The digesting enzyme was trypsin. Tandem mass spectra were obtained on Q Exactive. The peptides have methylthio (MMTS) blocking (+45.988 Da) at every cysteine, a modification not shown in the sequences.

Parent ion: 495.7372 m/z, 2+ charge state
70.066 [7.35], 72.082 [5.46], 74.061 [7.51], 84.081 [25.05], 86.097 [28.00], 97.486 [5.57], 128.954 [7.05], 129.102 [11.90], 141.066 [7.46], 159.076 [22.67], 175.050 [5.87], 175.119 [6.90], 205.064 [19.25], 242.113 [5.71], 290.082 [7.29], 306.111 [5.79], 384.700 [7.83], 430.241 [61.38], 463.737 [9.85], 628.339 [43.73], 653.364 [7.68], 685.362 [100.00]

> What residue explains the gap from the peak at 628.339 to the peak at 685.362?
A difference of 57.023 is observed; it matches glycine (G), residue mass 57.021.

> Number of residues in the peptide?
Residues: 10.

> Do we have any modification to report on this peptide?
Yes, it carries oxidation on M3.

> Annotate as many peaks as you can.
y1	175.119
y4	430.241
y6	628.339
y7	685.362
b2	159.076
b3	306.111
b2-H2O	141.066
b3-CH4SO	242.113
a1	74.061
precursor-CH4SO++	463.737
internal GM[Oxidation]	205.064
P immonium	70.066

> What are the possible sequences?
1. TGM[Oxidation]GPTPTGR, probability 99%

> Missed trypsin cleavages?
None present.

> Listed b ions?
b2 and b3.

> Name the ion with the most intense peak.
m/z: 685.362 | Ion: y7 | Description: the last 7 residues (GPTPTGR), charge 1+